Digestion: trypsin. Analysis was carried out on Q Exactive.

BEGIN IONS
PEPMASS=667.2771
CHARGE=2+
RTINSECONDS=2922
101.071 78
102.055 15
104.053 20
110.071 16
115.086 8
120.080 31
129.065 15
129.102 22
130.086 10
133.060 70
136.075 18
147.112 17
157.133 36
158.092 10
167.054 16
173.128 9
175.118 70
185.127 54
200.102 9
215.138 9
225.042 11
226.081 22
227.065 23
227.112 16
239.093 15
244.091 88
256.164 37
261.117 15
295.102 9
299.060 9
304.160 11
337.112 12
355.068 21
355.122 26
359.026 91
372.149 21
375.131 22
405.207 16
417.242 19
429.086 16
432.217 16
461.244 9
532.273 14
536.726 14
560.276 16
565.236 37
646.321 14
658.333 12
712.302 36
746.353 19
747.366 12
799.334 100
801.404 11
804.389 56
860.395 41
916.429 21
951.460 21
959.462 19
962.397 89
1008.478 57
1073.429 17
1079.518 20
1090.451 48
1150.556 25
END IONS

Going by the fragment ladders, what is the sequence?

With a charge of 2+, the precursor at m/z 667.2771 amounts to 1332.540 Da as a neutral molecule.

y series | from C-terminus | start H2O + H+ (19.018):
y1 175.118: +156.100 = R
y2 304.160: +129.042 = E
y3 405.207: +101.047 = T
y4 565.236: +160.029 = C(+57.02)
y5 712.302: +147.066 = F
y6 799.334: +87.032 = S
y7 962.397: +163.063 = Y
y8 1090.451: +128.054 = Q
Delta mass, final y ion to intact peptide (MH+): 243.10 = a gap that may be D + Q, or E + N, or G + W (this step gives no order)

b series from the N-terminal end, starting value H+ (1.007):
b2 244.091: +243.084 = a gap that may be D + Q, or E + N, or G + W (this step gives no order)
b3 372.149: +128.058 = Q

From these steps alone: {243.084}QYSFC(cam)TER.

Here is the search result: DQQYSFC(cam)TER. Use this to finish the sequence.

DQ weighs 243.086, for the gap of 243.084.
Peptide mass: 1332.540 Da (calculated).

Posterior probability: 99%
Assigned peaks: 799.334 is y6; 962.397 is y7; 244.091 is b2; 101.071 is imm Q; 175.118 is y1; 1090.451 is y8; 565.236 is y4; 712.302 is y5; 120.080 is imm F; 355.122 is b3-NH3; 227.065 is b2-NH3; 226.081 is b2-H2O; 372.149 is b3; 136.075 is imm Y; 1073.429 is y8-NH3; 405.207 is y3; 102.055 is imm E; 536.726 is y8-H2O²⁺; 304.160 is y2; 158.092 is y1-NH3
Looks chimeric with: ALAAGFGTNANATR, 2+, precursor 667.84. Ions: 185.127 is b2; 256.164 is b3; 461.244 is y4; 646.321 is y6; 747.366 is y7; 804.389 is y8; 951.460 is y9; 1008.478 is y10; 1079.518 is y11; 1150.556 is y12